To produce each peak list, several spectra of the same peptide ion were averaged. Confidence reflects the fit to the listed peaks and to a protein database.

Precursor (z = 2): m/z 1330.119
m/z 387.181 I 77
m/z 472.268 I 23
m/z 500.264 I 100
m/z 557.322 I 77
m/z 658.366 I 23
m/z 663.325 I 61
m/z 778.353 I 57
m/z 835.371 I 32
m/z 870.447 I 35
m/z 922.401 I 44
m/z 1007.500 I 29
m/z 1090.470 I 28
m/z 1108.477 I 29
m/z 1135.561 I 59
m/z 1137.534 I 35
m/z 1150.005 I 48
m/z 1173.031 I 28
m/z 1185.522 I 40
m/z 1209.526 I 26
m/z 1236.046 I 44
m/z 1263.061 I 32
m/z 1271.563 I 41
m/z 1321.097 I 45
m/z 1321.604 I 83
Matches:
- TDVAIYDGSWTEWGAHPDTPVATAV: almost certain, 99%
Elemental formula: C120H171N29O40; Monoisotopic mass: 2658.2238 Da; Intensity explained: 91%; Cleavages seen: 17 of 24; Residues the ladder does not order: T1-A4, E12-W13, G14-A15, P17-D18, P20-V21
Identified fragments: 387.18: b4+, 472.27: a5+, 500.26: b5+, 557.32: y6+, 658.37: y7+, 663.33: b6+, 778.35: b7+, 835.37: b8+, 870.45: y9+, 922.40: b9+, 1007.50: y10+, 1090.47: b10-H2O+, 1108.48: b10+, 1135.56: y12+, 1150.01: b21++, 1185.52: b22++, 1209.53: b11+, 1236.05: b23++, 1271.56: b24++, 1321.10: precursor-H2O++, 1321.60: precursor-H2O++ M+1

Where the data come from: Source organism: Zea mays. Frag. method: CID.